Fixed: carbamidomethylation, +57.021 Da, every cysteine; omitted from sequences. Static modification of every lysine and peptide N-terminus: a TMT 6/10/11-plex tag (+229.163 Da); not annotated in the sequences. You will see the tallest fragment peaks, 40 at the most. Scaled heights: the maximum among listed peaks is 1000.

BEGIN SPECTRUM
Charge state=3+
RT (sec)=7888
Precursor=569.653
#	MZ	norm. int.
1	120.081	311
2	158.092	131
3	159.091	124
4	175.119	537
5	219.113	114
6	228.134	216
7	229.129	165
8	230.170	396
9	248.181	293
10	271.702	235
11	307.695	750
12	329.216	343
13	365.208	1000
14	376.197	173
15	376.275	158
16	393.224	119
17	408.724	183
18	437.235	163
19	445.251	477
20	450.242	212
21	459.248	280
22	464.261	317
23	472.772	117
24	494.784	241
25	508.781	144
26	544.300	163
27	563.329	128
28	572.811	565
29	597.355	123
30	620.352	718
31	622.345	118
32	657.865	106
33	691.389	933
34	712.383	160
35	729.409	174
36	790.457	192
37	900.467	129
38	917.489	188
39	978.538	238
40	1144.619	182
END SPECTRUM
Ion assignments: immonium F (120.081), y1-NH3 (158.092), y1 (175.119), internal AF (219.113), internal VAG (228.134), y2-NH3 (229.129), tag ion (230.170), b3 2+ (307.695), b4 2+ (365.208), y3-NH3 (376.197), y3 (393.224), b5 2+ (408.724), b6-H2O 2+ (450.242), b6 2+ (459.248), y4 (464.261), b7 2+ (508.781), b8 2+ (544.300), y5 (563.329), b9 2+ (572.811), b3-NH3 (597.355), y6 (620.352), b10 2+ (622.345), b11 2+ (657.865), y7 (691.389), b4-NH3 (712.383), b4 (729.409), y8 (790.457), b6-NH3 (900.467), b6 (917.489), y10 (978.538), b9 (1144.619)
Candidates, best first:
1. RIDDSTVAGVAFAR (confidence 99%)
Calculated mass: 1705.9314 Da | Share of listed intensity explained: 81% | Backbone bonds with an ion: 10 of 13 | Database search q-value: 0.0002 | Protein match: Brefeldin A-inhibited guanine nucleotide-exchange protein 3 (ARFGEF3, Q5TH69) | Position in protein: 849-862 | Measured neutral mass: 1705.937 Da

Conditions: The sample derives from Homo sapiens. Sample conditions: material: lung tissue; clinical group: never-smoker lung adenocarcinoma without EGFR or ALK alteration; extract: tryptic peptides, high-pH reversed-phase fraction, global proteome; fraction: 17. The proteins underwent trypsin digestion. The instrument was Q Exactive, and the fragmentation method was HCD.